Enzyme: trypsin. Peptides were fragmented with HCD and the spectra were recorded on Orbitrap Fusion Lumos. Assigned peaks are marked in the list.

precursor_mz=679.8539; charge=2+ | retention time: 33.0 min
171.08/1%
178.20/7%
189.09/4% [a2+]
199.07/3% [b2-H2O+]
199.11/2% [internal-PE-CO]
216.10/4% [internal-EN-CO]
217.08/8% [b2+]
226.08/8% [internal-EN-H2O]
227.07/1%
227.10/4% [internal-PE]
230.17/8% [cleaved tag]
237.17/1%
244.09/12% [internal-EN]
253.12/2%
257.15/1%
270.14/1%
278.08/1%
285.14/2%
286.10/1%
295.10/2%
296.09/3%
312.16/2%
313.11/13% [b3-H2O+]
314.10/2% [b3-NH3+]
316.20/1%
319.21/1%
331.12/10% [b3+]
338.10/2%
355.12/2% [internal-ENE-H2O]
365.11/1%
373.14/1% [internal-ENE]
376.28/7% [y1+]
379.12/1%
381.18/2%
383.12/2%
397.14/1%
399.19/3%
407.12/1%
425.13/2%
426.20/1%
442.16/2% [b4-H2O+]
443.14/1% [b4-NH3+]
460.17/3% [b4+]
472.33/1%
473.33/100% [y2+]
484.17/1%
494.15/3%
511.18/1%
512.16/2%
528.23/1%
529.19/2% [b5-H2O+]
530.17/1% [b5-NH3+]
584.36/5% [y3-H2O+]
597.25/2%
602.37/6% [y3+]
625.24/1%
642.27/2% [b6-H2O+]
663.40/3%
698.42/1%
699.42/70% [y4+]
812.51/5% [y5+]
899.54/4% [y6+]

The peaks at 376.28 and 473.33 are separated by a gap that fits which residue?
The gap comes to 97.05. The residue that fits is proline (P), residue mass 97.05.

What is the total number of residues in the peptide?
The peptide is 10 residues long.

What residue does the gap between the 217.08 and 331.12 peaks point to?
The residue mass of asparagine (N) is 114.04, which matches the gap of 114.04.

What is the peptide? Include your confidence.
SENESLPEPK[TMT6plex], probability 0.99

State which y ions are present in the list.
y1, y2, y3, y4, y5 and y6.

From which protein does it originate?
MICOS complex subunit Mic27 (Apool, Q78IK4), residues 187 to 196.

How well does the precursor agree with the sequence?
The error is +0.3 ppm relative to the theoretical m/z of 679.8537.